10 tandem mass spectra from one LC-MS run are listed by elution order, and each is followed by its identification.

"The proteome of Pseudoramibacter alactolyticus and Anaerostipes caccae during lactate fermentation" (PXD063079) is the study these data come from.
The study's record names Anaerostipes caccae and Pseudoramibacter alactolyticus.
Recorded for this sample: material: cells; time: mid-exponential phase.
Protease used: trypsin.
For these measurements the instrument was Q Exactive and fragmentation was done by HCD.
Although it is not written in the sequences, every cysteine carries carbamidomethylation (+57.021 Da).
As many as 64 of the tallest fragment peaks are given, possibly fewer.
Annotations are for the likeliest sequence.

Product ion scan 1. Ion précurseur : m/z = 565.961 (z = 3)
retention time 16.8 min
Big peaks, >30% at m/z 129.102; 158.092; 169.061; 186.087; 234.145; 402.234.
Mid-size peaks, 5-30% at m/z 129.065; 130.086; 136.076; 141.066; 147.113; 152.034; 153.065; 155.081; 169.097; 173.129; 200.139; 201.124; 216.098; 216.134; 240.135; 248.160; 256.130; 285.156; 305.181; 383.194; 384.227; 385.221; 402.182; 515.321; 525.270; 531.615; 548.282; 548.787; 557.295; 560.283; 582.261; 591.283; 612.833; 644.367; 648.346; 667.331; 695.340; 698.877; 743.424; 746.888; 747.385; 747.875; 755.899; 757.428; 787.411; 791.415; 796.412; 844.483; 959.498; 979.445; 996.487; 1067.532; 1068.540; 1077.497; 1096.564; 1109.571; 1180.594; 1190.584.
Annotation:
y1	147.11
y2	234.15
y3	305.18
y4	402.23
y5	515.32
y6	644.37
y7	743.42
y8	844.48
y9	959.50
y10	1096.56
y10++	548.79
y11++	612.83
y12++	648.35
y13++	698.88
y14++	755.90
y15++	791.42
b2	186.09
b11++	591.28
y1-H2O	129.10
y1-NH3	130.09
y2-H2O	216.13
y4-H2O	384.23
y14-H2O++	746.89
y14-NH3++	747.39
b2-NH3	169.06
a2	158.09
p-NH3+++	560.28
int(PA)	169.10
int(TV-CO)	173.13
int(AK)	200.14
int(TV)	201.12
int(NT)	216.10
int(PAS)	256.13
Proposed peptides:
1. NANTAKHDTVEIPASK: confident, 99%
Mods: none; Calculated monoisotopic mass: 1694.8588 Da; Bond coverage: 15 of 15; Source protein: Small ribosomal subunit protein uS8 (rpsH, B0MGV1); Precursor neutral mass: 1694.861 Da

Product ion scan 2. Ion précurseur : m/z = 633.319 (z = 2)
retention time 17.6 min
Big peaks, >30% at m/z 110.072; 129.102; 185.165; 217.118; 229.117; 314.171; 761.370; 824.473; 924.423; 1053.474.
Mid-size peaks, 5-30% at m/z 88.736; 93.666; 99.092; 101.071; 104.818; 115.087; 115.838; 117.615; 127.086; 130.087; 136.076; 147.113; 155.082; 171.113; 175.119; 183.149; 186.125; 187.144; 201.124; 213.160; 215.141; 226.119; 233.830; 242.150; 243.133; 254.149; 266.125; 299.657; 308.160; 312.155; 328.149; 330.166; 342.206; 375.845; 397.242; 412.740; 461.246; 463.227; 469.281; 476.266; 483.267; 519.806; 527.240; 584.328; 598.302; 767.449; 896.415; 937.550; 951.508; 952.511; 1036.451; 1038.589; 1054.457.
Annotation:
y1	175.12
y4	461.25
y5	598.30
y5++	299.66
y6	761.37
y7	924.42
y8	1053.47
y8++	527.24
b2	213.16
b3	342.21
y8-NH3	1036.45
a2	185.17
imm Q	101.07
imm H	110.07
imm Y	136.08
Proposed peptides:
1. VIEYYHQSAR: confident, 99%
Mods: none; Calculated monoisotopic mass: 1264.6200 Da; Bond coverage: 6 of 9; Source protein: Mannitol dehydrogenase domain protein (ANACAC_00940, B0MBZ7); Precursor neutral mass: 1264.623 Da
Looks chimeric with: VETIGGVKPNPR (2+, m/z 633.86): b2 229.12, b3 330.17, y4 483.27, y7 767.45, y8 824.47

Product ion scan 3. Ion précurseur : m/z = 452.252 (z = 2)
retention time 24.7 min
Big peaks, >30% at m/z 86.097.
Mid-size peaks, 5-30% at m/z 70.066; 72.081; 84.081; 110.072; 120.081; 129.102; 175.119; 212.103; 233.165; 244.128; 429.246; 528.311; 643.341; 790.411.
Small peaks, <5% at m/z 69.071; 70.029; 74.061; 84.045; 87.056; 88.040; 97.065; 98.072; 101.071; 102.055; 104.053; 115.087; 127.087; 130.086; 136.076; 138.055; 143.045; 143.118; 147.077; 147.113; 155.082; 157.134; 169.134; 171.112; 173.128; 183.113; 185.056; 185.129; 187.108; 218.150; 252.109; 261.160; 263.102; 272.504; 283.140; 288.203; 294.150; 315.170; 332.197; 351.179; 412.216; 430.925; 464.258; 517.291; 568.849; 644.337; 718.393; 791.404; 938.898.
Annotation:
y1	147.11
y2	218.15
y3	332.20
y4	429.25
y5	528.31
y6	643.34
y7	790.41
b2	261.16
y1-H2O	129.10
y1-NH3	130.09
y3-NH3	315.17
y4-NH3	412.22
a2	233.17
int(PN)	212.10
int(FD)	263.10
int(PNA)	283.14
imm P	70.07
imm V	72.08
imm K-NH3	84.08
imm L/I	86.10
imm N	87.06
imm D	88.04
imm F	120.08
Proposed peptides:
1. IFDVPNAK: confident, 99%
Mods: none; Calculated monoisotopic mass: 902.4862 Da; Bond coverage: 7 of 7; Source protein: Butyryl-CoA:acetate CoA-transferase (HMP0721_2252, E6MJR7); Precursor neutral mass: 902.489 Da

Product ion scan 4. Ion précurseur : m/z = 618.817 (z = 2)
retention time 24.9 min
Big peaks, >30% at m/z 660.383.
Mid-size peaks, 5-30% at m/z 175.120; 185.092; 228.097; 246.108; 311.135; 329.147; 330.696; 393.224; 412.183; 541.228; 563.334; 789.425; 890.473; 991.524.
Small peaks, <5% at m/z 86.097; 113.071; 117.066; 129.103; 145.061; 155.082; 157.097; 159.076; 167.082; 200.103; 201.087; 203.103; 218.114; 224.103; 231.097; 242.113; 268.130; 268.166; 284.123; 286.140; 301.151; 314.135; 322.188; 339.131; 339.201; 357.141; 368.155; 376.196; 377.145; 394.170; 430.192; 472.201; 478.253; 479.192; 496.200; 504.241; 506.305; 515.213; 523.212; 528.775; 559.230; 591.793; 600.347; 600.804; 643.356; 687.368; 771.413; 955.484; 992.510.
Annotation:
y1	175.12
y2	322.19
y3	393.22
y4	506.31
y5	563.33
y6	660.38
y6++	330.70
y7	789.43
y8	890.47
y9	991.52
b2	145.06
b3	246.11
y3-NH3	376.20
y6-NH3	643.36
y7-H2O	771.41
b3-H2O	228.10
b4-H2O	329.15
b5-H2O	430.19
b6-H2O	559.23
a2	117.07
a3	218.11
int(PG)	155.08
int(GT)	159.08
int(TT-H2O)	185.09
int(TT)	203.10
int(TE)	231.10
int(PGI)	268.17
int(EPG)	284.12
int(PGIA)	339.20
imm L/I	86.10
Proposed peptides:
1. SGTTTEPGIAFR: fairly confident, 90%
2. SGTTTEPAVAFR: doubtful, 10%
The evidence is split between these peptides.
Mods: none; Calculated monoisotopic mass: 1235.6146 Da; Bond coverage: 10 of 11; Source protein: Glucose-6-phosphate isomerase (pgi, B0MH85); Precursor neutral mass: 1235.619 Da

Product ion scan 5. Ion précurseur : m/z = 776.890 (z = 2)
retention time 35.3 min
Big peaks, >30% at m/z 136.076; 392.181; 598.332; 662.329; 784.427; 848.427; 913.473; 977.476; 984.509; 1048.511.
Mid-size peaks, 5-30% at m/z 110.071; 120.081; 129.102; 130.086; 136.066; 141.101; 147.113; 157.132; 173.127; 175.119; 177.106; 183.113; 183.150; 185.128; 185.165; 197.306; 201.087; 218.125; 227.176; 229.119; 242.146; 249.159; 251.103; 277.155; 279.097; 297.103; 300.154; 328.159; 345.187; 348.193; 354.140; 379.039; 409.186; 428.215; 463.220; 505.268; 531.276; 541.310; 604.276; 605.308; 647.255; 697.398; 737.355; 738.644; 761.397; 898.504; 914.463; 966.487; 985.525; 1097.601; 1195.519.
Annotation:
y1	175.12
y3	409.19
y5	605.31
y6	662.33
y7	761.40
y8	848.43
y9	977.48
y10	1048.51
b2	229.12
b3	392.18
b4	505.27
y3-CH4SO	345.19
y5-CH4SO	541.31
y6-CH4SO	598.33
y7-CH4SO	697.40
y8-CH4SO	784.43
y9-CH4SO	913.47
y10-CH4SO	984.51
y11-CH4SO	1097.60
int(LA-CO)	157.13
int(LA)	185.13
int(AE)	201.09
int(YL-CO)	249.16
int(DY-CO)	251.10
int(YL)	277.16
int(DY)	279.10
int(YLA)	348.19
int(DYLA)	463.22
imm Y	136.08
Proposed peptides:
1. LDYLAESVGPVSM(ox)R: confident, 99%
Mods: oxidation on M13; Calculated monoisotopic mass: 1551.7603 Da; Bond coverage: 10 of 13; Source protein: Glycolate oxidase, subunit GlcD (ANACAC_01345, B0MCQ3); Precursor neutral mass: 1551.765 Da

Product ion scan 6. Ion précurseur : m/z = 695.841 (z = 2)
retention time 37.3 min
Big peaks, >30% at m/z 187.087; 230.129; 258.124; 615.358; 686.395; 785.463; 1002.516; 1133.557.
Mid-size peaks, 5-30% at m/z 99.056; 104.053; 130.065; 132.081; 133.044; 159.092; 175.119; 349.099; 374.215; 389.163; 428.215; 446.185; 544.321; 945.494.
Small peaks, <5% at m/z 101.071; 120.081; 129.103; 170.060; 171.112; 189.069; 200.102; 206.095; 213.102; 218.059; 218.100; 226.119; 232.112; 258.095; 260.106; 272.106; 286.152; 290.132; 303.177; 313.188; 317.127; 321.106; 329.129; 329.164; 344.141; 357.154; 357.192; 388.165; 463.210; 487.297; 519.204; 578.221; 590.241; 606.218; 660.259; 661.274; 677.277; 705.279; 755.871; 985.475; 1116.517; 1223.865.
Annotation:
y1	175.12
y2	303.18
y3	374.22
y4	487.30
y5	544.32
y6	615.36
y7	686.40
y8	785.46
y9	945.49
y10	1002.52
y11	1133.56
b2	258.12
b3	389.16
b4	446.19
b5	606.22
b6	705.28
y2-NH3	286.15
y3-NH3	357.19
a2	230.13
a5	578.22
int(VA)	171.11
int(MG)	189.07
int(AQ)	200.10
int(GC)	218.06
int(CV-CO)	232.11
int(CV)	260.11
int(IAQ)	313.19
int(GCV)	317.13
int(MGC)	349.10
int(GCVA)	388.17
imm Q	101.07
imm M	104.05
imm C(cam)	133.04
imm W	159.09
Proposed peptides:
1. AWMGCVAAGIAQR: confident, 99%
Mods: only the fixed ones; Calculated monoisotopic mass: 1389.6646 Da; Bond coverage: 11 of 12; Source protein: Acyl-CoA dehydrogenase, C-terminal domain protein (ANACAC_01346, B0MCQ4); Precursor neutral mass: 1389.667 Da

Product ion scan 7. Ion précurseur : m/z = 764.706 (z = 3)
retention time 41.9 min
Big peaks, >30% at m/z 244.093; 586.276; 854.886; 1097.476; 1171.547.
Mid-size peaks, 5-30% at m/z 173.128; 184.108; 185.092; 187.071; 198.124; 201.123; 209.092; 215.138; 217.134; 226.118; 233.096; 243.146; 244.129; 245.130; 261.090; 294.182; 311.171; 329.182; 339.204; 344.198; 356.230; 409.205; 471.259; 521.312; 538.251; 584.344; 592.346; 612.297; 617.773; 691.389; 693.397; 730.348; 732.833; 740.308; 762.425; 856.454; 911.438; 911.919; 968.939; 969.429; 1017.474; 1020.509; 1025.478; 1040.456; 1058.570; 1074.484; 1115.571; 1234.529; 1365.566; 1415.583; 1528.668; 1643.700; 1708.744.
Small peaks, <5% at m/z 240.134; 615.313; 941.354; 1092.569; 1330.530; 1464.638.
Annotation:
y2	294.18
y3	409.21
y4	538.25
y6	740.31
y10	1040.46
y11	1097.48
y12	1234.53
y12++	617.77
y13	1365.57
y14	1464.64
y14++	732.83
y16	1708.74
y16++	854.89
y17++	911.44
y18++	968.94
y19++	1025.48
b2	243.15
b3	356.23
b4	471.26
b5	584.34
b9	1058.57
b2-NH3	226.12
b3-NH3	339.20
int(SGV)	244.13
int(PFV)	344.20
int(PFVMH)	612.30
Proposed peptides:
1. NKIDIPFVMHGGSGVSDEDFK: confident, 99%
Mods: none; Calculated monoisotopic mass: 2291.0892 Da; Bond coverage: 13 of 20; Source protein: Ketose-bisphosphate aldolase (ANACAC_02672, B0MGG1); Precursor neutral mass: 2291.096 Da
Looks chimeric with: ADGIPGLCETYGFK (2+, m/z 764.36): b2 187.07, b3 244.09, y5 615.31, y8 1017.47, y10 1171.55

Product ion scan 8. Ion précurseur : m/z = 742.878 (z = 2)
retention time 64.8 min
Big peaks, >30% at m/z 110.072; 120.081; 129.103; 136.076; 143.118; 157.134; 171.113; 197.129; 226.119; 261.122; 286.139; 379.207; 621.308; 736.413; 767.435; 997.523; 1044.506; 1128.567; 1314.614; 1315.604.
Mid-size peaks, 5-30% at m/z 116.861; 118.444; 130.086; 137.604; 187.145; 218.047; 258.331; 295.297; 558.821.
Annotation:
y6	767.44
y8	997.52
y9	1128.57
y11	1314.61
b2	171.11
b3	286.14
y1-H2O	129.10
y1-NH3	130.09
a2	143.12
imm F	120.08
Proposed peptides:
1. VADAMTEIFNVFK: fairly confident, 90%
Mods: none; Calculated monoisotopic mass: 1483.7381 Da; Bond coverage: 5 of 12; Source protein: Methionine--tRNA ligase (metG, B0MFJ8); Precursor neutral mass: 1483.741 Da

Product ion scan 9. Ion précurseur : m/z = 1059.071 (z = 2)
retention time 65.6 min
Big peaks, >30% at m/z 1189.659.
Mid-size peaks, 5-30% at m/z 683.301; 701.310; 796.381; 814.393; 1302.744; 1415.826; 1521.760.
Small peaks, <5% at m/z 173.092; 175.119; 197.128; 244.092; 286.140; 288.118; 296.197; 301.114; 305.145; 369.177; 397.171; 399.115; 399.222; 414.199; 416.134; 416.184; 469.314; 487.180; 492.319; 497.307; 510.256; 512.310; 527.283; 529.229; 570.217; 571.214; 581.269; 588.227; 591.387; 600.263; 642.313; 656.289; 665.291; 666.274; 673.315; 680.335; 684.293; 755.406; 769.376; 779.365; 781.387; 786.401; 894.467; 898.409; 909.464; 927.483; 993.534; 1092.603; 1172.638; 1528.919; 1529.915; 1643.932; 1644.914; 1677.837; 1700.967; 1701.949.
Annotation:
y1	175.12
y4	581.27
y5	680.34
y6	781.39
y7	894.47
y8	993.53
y9	1092.60
y10	1189.66
y11	1302.74
y12	1415.83
y13	1528.92
y14	1643.93
y15	1700.97
b2	173.09
b3	288.12
b4	416.18
b6	588.23
b7	701.31
b8	814.39
b9	927.48
y10-NH3	1172.64
b6-H2O	570.22
b7-H2O	683.30
b7-NH3	684.29
b8-H2O	796.38
b9-H2O	909.46
a7	673.32
a8	786.40
int(PV)	197.13
int(DQ)	244.09
int(GDL)	286.14
int(PVV)	296.20
int(DQG)	301.11
int(GDLL)	399.22
int(QGDL)	414.20
y13 iso1	1529.92
Proposed peptides:
1. TADQGDLLIPVVITVYQDR selected as M+1: fairly confident, 90%
Mods: none; Calculated monoisotopic mass: 2115.1212 Da; Bond coverage: 15 of 18; Precursor neutral mass: 2116.127 Da (M+1 peak)

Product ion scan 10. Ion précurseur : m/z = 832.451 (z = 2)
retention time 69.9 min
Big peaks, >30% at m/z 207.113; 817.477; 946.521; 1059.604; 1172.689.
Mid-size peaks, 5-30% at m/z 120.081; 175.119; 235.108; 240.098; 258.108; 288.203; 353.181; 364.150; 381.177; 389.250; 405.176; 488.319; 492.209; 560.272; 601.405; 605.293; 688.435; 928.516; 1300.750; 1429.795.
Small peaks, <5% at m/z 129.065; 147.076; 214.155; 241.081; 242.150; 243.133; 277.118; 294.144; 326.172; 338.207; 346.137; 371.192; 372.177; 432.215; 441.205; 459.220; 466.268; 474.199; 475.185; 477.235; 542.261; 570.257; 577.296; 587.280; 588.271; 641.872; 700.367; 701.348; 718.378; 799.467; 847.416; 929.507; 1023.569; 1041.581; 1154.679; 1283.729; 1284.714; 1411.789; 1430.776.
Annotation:
y1	175.12
y2	288.20
y3	389.25
y4	488.32
y5	601.41
y6	688.44
y7	817.48
y8	946.52
y9	1059.60
y10	1172.69
y11	1300.75
y12	1429.80
b2	235.11
b3	364.15
b4	492.21
b5	605.29
b6	718.38
b7	847.42
y7-H2O	799.47
y8-H2O	928.52
y10-H2O	1154.68
y11-NH3	1283.73
y11-H2O++	641.87
y12-H2O	1411.79
b3-H2O	346.14
b4-H2O	474.20
b4-NH3	475.19
b5-H2O	587.28
b5-NH3	588.27
b6-H2O	700.37
b6-NH3	701.35
a2	207.11
a5	577.30
int(QL-CO)	214.16
int(EQ-H2O)	240.10
int(QL)	242.15
int(LE)	243.13
int(EQ)	258.11
int(FE)	277.12
int(EQL-H2O)	353.18
int(EQL)	371.19
int(LEE)	372.18
int(FEQ)	405.18
imm F	120.08
Proposed peptides:
1. SFEQLLEESLVTIR: confident, 99%
Mods: none; Calculated monoisotopic mass: 1662.8829 Da; Bond coverage: 12 of 13; Source protein: 4-hydroxy-3-methylbut-2-enyl diphosphate reductase (ispH, B0MJ43); Precursor neutral mass: 1662.887 Da